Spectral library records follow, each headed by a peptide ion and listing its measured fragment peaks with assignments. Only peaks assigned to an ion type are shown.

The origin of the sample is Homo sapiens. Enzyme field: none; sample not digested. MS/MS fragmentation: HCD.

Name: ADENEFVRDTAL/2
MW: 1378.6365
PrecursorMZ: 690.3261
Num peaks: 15
120.0806 19 imm. F
132.1020 30 y_1
159.0763 22 a_2
187.0714 39 b_2
203.1402 17 y_2
316.1137 18 b_3
430.1603 14 b_4
559.1990 14 b_5
575.3129 53 y_5
674.3810 58 y_6
821.4519 100 y_7
950.4921 36 y_8
1064.5326 56 y_9
1177.5236 25 b_10
1248.5458 12 b_11
Confidence in the match: confident, 99%

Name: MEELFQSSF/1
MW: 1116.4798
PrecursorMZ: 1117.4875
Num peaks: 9
120.0807 35 imm. F
166.0869 11 y_1
233.0952 18 a_2
261.0908 59 b_2
372.1788 18 int(EEL)
390.1336 100 b_3
450.1966 11 y_4-H2O
475.2227 20 a_4
503.2187 30 b_4
Confidence in the match: probable, 95%

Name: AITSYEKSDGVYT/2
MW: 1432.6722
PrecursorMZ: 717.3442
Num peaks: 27
120.0655 12 y_1
136.0759 100 imm. Y
157.1336 59 a_2
185.1289 28 b_2
265.1184 15 y_2-H2O
283.1287 39 y_2
286.1775 9 b_3
334.1392 5 int(TSY-H2O)
352.1487 4 int(TSY)
355.2002 6 b_4-H2O
421.2090 4 y_4-H2O
481.1944 6 int(TSYE)
518.2618 4 b_5-H2O
665.3060 4 b_6
751.3641 3 y_7-H2O
769.3720 6 y_7
898.4223 5 y_8
995.4857 4 b_9
1052.5042 16 b_10
1061.4926 5 y_9
1123.5651 8 a_11
1130.4987 4 y_10-H2O
1133.5435 6 b_11-H2O
1148.5129 13 y_10
1151.5557 18 b_11
1249.5521 8 y_11
1250.5658 10 y_11 isotope
Confidence in the match: confident, 99%

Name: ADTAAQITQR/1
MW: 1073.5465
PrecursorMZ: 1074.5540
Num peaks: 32
173.0910 2 int(TA)
175.1194 19 y_1
200.1023 3 int(AQ)
230.1134 3 int(TQ)
271.1396 4 int(AAQ)
288.1193 6 b_3
303.1792 4 y_2
359.1579 9 b_4
372.1883 5 int(TAAQ)
402.1997 2 a_5
404.2256 3 y_3
412.1804 3 b_5-H2O
430.1926 16 b_5
517.3075 2 y_4
530.2582 2 a_6
540.2424 5 b_6-H2O
541.2226 2 b_6-NH3
558.2515 18 b_6
628.3420 3 y_5-NH3
645.3669 3 y_5
653.3276 2 b_7-H2O
671.3378 7 b_7
716.4122 2 y_6
754.3804 3 b_8-H2O
772.3743 2 b_8
787.4492 4 y_7
870.4799 3 y_8-H2O
871.4647 2 y_8-NH3
888.4904 100 y_8
986.4889 4 y_9-NH3
1056.5416 13 prec-H2O
1057.5238 9 prec-NH3
Confidence in the match: confident, 99%